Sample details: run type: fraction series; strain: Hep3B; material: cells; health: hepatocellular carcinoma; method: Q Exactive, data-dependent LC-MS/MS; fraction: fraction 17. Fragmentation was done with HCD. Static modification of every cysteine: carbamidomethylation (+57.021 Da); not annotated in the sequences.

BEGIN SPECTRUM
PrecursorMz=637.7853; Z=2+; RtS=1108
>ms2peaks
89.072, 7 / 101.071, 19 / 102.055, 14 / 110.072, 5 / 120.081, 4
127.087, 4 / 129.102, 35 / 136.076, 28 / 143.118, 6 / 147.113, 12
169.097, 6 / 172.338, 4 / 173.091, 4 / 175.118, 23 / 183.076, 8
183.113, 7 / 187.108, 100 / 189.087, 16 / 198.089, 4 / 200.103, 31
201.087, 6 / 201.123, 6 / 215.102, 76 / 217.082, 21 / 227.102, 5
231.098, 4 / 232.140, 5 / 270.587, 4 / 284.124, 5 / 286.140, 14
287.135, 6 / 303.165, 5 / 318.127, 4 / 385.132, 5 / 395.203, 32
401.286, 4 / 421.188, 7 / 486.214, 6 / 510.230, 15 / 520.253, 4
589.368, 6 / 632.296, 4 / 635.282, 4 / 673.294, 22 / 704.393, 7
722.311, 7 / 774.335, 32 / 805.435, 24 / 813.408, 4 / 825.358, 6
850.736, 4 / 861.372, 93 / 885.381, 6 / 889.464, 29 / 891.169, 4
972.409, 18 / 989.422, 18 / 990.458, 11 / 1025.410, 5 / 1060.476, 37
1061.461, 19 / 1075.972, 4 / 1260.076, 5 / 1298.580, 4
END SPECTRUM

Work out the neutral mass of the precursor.
1273.556 Da, obtained as 2 × (m/z − 1.00728).

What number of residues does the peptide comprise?
11 amino acid residues.

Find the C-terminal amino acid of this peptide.
Residue: arginine (R).

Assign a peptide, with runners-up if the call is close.
DVAQSTYDYGR (near certain, 99%)

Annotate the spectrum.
{"y1 +R": 175.118, "y2 +G": 232.140, "y3 +Y": 395.203, "y4 +D": 510.230, "y5 +Y": 673.294, "y6 +T": 774.335, "y7 +S": 861.372, "y8 +Q": 989.422, "y9 +A": 1060.476, "b2 +DV": 215.102, "b3 +A": 286.140, "y8-NH3": 972.409, "y8-H2O++": 486.214, "b9-H2O": 1025.410, "a2": 187.108, "internal ST": 189.087, "internal AQ": 200.103, "internal AQS": 287.135, "immonium Q": 101.071, "immonium Y": 136.076}

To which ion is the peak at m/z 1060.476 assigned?
The ion observed at m/z 1060.476 is y9. It represents the last 9 residues (AQSTYDYGR), charge 1+.

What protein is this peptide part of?
SEC14 domain and spectrin repeat-containing protein 1 (SESTD1, Q86VW0), residues 546 to 556.

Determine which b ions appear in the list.
b2 and b3.

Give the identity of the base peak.
Peak at m/z 187.108, assigned a2: the first 2 residues (DV), charge 1+, minus CO.